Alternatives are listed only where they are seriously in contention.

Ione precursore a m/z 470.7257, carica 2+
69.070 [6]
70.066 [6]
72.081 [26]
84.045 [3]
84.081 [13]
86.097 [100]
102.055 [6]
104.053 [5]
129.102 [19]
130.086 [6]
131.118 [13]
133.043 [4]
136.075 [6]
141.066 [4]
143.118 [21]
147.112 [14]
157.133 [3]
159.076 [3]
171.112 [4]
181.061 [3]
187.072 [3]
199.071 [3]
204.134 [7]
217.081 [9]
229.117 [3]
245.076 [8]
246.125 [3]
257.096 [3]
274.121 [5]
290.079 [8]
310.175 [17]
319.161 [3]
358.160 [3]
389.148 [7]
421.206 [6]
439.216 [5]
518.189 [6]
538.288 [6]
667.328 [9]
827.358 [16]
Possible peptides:
  IC(+57.02)EVEYK: 0.99
Mods: carbamidomethylation on C2
Chemical formula: C41H65N9O14S
Explained intensity: 74%
Backbone bonds with an ion: 6 of 6
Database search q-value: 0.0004
Order taken from the database: none
Assigned peaks:
69.070 [6] "unknown"
70.066 [6] "unknown"
72.081 [26] "V immonium"
84.045 [3] "E-H2O immonium"
84.081 [13] "K-NH3 immonium"
86.097 [100] "L/I immonium"
102.055 [6] "E immonium"
104.053 [5] "unknown"
129.102 [19] "y1-H2O"
130.086 [6] "y1-NH3"
131.118 [13] "unknown"
133.043 [4] "C(cam) immonium"
136.075 [6] "Y immonium"
141.066 [4] "unknown"
143.118 [21] "unknown"
147.112 [14] "y1"
157.133 [3] "unknown"
159.076 [3] "unknown"
171.112 [4] "unknown"
181.061 [3] "unknown"
187.072 [3] "unknown"
199.071 [3] "unknown"
204.134 [7] "unknown"
217.081 [9] "unknown"
229.117 [3] "int. EV"
245.076 [8] "unknown"
246.125 [3] "a2"
257.096 [3] "unknown"
274.121 [5] "b2"
290.079 [8] "int. C(+57.02)E"
310.175 [17] "y2"
319.161 [3] "unknown"
358.160 [3] "int. EVE"
389.148 [7] "int. C(+57.02)EV"
421.206 [6] "y3-H2O"
439.216 [5] "y3"
518.189 [6] "int. C(+57.02)EVE"
538.288 [6] "y4"
667.328 [9] "y5"
827.358 [16] "y6"

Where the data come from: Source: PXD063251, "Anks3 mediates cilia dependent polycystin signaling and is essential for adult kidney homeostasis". Species sampled: Mus musculus. Conditions of this sample: strain: Pkd1 flox/flox; Pax8rtTA; TetOCre; material: primary kidney cell culture; extract: anti-Anks3 immunoprecipitate, 75 kDa gel band. Digestion was done with trypsin. Instrument | Q Exactive Plus.